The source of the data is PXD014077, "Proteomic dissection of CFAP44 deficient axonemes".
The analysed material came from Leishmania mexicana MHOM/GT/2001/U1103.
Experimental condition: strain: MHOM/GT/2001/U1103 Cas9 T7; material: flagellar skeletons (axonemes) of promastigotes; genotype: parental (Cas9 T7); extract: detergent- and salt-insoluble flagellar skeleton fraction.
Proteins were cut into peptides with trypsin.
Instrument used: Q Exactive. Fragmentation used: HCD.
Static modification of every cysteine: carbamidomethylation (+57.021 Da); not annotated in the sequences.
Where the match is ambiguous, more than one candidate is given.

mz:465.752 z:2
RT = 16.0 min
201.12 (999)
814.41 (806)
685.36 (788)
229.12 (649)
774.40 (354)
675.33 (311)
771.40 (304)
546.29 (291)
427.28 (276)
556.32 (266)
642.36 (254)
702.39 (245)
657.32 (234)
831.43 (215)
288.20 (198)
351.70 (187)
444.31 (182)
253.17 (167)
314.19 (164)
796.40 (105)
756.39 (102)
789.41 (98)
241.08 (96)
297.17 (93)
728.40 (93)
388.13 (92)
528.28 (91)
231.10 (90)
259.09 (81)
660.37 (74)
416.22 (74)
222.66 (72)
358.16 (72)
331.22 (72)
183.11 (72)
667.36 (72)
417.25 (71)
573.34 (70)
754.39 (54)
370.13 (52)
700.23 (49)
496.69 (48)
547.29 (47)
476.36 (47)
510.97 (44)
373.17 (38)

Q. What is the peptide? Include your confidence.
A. VEEELRR
How sure: 99%

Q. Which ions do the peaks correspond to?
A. 201.12 a2, 229.12 b2, 231.10 EE-CO internal, 241.08 EE-H2O internal, 259.09 EE internal, 314.19 y2-NH3, 331.22 y2, 351.70 y5²⁺, 358.16 b3, 370.13 EEE-H2O internal, 388.13 EEE internal, 416.22 y6²⁺, 427.28 y3-NH3, 444.31 y3, 528.28 EELR internal, 556.32 y4-NH3, 573.34 y4, 685.36 y5-NH3, 702.39 y5, 756.39 b6, 814.41 y6-NH3, 831.43 y6

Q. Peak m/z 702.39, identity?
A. Assignment for m/z 702.39: y5, i.e. the last 5 residues (EELRR), charge 1+.

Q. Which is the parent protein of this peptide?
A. Transmembrane protein (LMXM_31_0330, E9B2F4), residues 1125 to 1131; the same sequence is also encoded elsewhere (other genes: 2).